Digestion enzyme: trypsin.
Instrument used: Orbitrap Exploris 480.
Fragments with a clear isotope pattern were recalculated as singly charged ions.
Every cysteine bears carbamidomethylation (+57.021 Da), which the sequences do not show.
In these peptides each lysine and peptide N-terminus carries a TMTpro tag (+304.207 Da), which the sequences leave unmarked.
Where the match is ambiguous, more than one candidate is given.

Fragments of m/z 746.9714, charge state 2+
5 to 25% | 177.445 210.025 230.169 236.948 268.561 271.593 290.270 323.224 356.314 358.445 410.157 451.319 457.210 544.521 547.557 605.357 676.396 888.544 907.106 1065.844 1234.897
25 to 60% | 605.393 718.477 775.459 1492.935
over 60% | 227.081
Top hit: GSGVAVLPGK - 99%
PTMs: only the fixed ones | Molecular formula: C55[13C]14H119N13[15N]4O18 | Monoisotopic mass: 1491.9270 Da | Precursor mass error: +0.8 ppm | Share of listed intensity explained: 52% | Residues whose order the peaks leave open: G1-V4, P8-G9
Ion assignments:
| m/z | ion |
|---|---|
| 451.32 | y1 |
| 605.39 | y3 |
| 718.48 | y4 |
| 605.36 | b4 |
| 676.40 | b5 |
| 775.46 | b6 |
| 888.54 | b7 |
| 1492.94 | precursor |